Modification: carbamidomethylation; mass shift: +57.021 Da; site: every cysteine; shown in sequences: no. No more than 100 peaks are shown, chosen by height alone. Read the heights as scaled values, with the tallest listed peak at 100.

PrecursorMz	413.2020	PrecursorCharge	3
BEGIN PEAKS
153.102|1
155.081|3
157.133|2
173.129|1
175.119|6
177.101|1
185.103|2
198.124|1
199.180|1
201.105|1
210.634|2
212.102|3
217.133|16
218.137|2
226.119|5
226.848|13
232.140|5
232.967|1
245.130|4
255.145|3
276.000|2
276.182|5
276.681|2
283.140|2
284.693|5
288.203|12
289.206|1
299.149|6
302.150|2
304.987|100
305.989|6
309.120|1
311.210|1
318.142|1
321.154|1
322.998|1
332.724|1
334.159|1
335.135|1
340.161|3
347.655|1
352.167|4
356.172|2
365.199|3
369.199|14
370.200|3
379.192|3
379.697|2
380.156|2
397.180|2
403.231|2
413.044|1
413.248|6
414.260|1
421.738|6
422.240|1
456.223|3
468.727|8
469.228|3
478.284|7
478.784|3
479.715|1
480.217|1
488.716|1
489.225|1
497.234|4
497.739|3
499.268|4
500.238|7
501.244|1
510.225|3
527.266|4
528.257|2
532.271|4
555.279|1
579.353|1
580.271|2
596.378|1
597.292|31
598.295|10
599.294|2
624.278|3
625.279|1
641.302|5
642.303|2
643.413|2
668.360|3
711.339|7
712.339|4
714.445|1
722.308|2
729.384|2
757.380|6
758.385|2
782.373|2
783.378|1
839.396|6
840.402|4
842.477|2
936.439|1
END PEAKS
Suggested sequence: PFGPGANPMHGR
Certainty: 99%
Modifications: none | Molecular formula: C54H80N18O14S | Theoretical neutral mass: 1236.5822 Da | Mass error: +1.6 ppm | Intensity explained: 45% | Backbone bonds with an ion: 10 of 11 | Protein's organism: Escherichia coli | Termini: one end was not made by the enzyme
Ions assigned:
175.119 → y1
185.103 → y3^2
212.102 → int(GPG)
217.133 → a2
218.137 → a2 isotope
226.119 → int(PGA)
232.140 → y2
245.130 → b2
283.140 → int(ANP)
299.149 → y5^2
302.150 → b3
340.161 → int(PGAN)
347.655 → y6-NH3^2
352.167 → y3-NH3
356.172 → y6^2
369.199 → y3
370.200 → y3 isotope
456.223 → b5
468.727 → y9^2
469.228 → y9^2 isotope
497.234 → y10^2
497.739 → y10^2 isotope
499.268 → a6
500.238 → y4
501.244 → y4 isotope
527.266 → b6
580.271 → y5-NH3
597.292 → y5
598.295 → y5 isotope
599.294 → y5 2nd isotope
624.278 → b7-NH3
625.279 → b7-NH3 isotope
641.302 → b7
642.303 → b7 isotope
711.339 → y6
712.339 → y6 isotope
782.373 → y7
783.378 → y7 isotope
839.396 → y8
840.402 → y8 isotope
936.439 → y9

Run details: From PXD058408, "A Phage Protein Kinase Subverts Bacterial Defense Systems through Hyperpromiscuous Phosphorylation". The sample material stems from Escherichia coli. Protease for the digest: trypsin. Note that fragmentation was by HCD.